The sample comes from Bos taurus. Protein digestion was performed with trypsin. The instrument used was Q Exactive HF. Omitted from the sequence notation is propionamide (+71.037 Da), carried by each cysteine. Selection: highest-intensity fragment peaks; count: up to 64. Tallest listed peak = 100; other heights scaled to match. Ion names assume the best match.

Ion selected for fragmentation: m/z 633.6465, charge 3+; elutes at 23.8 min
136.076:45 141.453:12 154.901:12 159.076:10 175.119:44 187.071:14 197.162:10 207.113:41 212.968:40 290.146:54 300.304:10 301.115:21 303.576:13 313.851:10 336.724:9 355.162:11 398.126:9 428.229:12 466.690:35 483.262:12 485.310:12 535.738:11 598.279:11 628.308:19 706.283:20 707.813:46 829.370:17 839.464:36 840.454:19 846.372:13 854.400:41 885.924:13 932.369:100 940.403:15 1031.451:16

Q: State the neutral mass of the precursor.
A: First m/z − 1.00728, then × 3: 1897.918 Da.

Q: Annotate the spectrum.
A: y1 = 175.12, y2 = 290.15, y5 = 706.28, y7 = 932.37, y7^2 = 466.69, y12^2 = 707.81, y14^2 = 829.37, y15^2 = 885.92, b4 = 485.31, b8 = 839.46, b15-NH3^2 = 854.40, internal DA-CO = 159.08, internal DA = 187.07, internal PDAA = 355.16

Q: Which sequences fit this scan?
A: {"KIKDPDAAKPEDWDDR": "confident, 99%"}

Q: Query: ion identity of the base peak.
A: m/z 932.369 corresponds to y7, i.e. the last 7 residues (PEDWDDR), charge 1+.

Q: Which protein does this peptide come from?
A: Calreticulin (CALR, P52193), residues 207 to 222.

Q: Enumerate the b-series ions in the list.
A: b4 and b8.

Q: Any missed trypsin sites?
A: 2 left uncut: after K1 and K3.